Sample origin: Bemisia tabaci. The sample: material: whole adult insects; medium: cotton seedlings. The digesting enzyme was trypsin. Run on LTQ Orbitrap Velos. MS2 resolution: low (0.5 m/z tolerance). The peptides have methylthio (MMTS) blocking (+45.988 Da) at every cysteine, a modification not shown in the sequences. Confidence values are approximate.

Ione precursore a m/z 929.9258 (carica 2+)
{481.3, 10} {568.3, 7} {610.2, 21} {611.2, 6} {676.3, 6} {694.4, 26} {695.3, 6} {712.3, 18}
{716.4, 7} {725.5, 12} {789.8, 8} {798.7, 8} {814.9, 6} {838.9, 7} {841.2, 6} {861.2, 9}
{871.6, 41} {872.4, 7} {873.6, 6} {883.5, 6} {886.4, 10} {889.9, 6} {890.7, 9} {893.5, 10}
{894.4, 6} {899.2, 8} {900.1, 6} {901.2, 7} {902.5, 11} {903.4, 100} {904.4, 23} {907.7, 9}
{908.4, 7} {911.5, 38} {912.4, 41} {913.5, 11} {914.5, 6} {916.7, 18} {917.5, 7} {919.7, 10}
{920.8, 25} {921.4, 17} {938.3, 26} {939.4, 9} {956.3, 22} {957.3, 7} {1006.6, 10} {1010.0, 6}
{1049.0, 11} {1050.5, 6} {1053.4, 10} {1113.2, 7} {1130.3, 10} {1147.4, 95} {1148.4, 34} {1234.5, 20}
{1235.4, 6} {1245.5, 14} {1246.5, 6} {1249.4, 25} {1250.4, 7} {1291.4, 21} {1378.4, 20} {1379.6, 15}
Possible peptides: {"CIFASGSPFPPVEYNGK": "99%"}
PTMs: only the fixed ones
Calculated mass: 1857.8430 Da
Precursor error: -3.2 ppm
Backbone bonds with an ion: 9 of 16
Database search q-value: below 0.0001
Protein match: Malic enzyme (BEMITA_LOCUS8305, A0A9P0C904)
Position in protein: 476-492
Species: Bemisia tabaci
Measured neutral mass: 1857.837 Da
Residues the ladder does not order: C1-I2, A4-S5, P11-V12, E13-K17
Peak assignments: 610.2: y_5 | 903.4: y_8 | 1050.5: y_9 | 1147.4: y_10 | 1234.5: y_11 | 1291.4: y_12 | 725.5: y_14^2 | 798.7: y_15^2 | 568.3: b_5 | 712.3: b_7 | 956.3: b_9 | 1053.4: b_10 | 1249.4: b_12 | 1130.3: y_10-NH3 | 938.3: b_9-H2O | 481.3: y_4 or b_4 | 1378.4: y_13 or b_13 | 920.8: p-H2O^2 | 611.2: y_5 M+1 | 904.4: y_8 M+1 | 939.4: b_9-H2O M+1 | 957.3: b_9 M+1 | 1148.4: y_10 M+1 | 1235.4: y_11 M+1 | 1250.4: b_12 M+1